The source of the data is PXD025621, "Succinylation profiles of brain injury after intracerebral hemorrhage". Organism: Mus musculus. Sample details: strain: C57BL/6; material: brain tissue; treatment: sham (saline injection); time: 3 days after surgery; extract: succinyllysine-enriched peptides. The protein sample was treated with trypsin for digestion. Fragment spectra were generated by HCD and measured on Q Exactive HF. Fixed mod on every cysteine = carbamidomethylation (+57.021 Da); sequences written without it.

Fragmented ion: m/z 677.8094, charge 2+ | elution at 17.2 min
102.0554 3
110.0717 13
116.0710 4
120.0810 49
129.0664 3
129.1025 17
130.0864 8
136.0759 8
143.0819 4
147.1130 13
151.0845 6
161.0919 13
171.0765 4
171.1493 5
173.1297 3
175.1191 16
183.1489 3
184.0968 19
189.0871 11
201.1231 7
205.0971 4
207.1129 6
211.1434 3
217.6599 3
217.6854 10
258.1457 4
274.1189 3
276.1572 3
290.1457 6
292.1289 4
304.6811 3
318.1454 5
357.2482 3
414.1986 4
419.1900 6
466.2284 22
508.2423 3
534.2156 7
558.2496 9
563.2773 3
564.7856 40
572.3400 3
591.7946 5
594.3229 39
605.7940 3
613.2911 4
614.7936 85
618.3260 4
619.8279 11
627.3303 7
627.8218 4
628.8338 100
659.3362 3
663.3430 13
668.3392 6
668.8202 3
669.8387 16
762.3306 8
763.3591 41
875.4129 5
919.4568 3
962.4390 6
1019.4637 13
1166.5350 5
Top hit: TSFGSLK[+100.0160]DEDR - 99%
Modifications: succinylation on K7
Calculated mass: 1353.6048 Da
Mass error: -0.4 ppm
Share of listed intensity explained: 23%
Bonds covered: 9 of 10
Source protein: NADH dehydrogenase [ubiquinone] flavoprotein 1, mitochondrial (Ndufv1, Q91YT0)
Protein positions: 30-40
Protein's organism: Mus musculus
Labelled peaks:
102.0554 3 Imm-E
110.0717 13 unassigned
116.0710 4 unassigned
120.0810 49 Imm-F
129.0664 3 unassigned
129.1025 17 unassigned
130.0864 8 unassigned
136.0759 8 unassigned
143.0819 4 unassigned
147.1130 13 unassigned
151.0845 6 unassigned
161.0919 13 a2
171.0765 4 b2-H2O
171.1493 5 unassigned
173.1297 3 unassigned
175.1191 16 y1
183.1489 3 unassigned
184.0968 19 unassigned
189.0871 11 b2
201.1231 7 unassigned
205.0971 4 unassigned
207.1129 6 unassigned
211.1434 3 unassigned
217.6599 3 unassigned
217.6854 10 unassigned
258.1457 4 int. GSL
274.1189 3 int. SFG-H2O
276.1572 3 unassigned
290.1457 6 y2
292.1289 4 int. SFG
304.6811 3 unassigned
318.1454 5 b3-H2O
357.2482 3 unassigned
414.1986 4 unassigned
419.1900 6 y3
466.2284 22 unassigned
508.2423 3 unassigned
534.2156 7 y4
558.2496 9 unassigned
563.2773 3 unassigned
564.7856 40 unassigned
572.3400 3 unassigned
591.7946 5 unassigned
594.3229 39 unassigned
605.7940 3 unassigned
613.2911 4 unassigned
614.7936 85 unassigned
618.3260 4 unassigned
619.8279 11 unassigned
627.3303 7 unassigned
627.8218 4 unassigned
628.8338 100 unassigned
659.3362 3 unassigned
663.3430 13 unassigned
668.3392 6 unassigned
668.8202 3 unassigned
669.8387 16 unassigned
762.3306 8 y5
763.3591 41 unassigned
875.4129 5 y6
919.4568 3 unassigned
962.4390 6 y7
1019.4637 13 y8
1166.5350 5 y9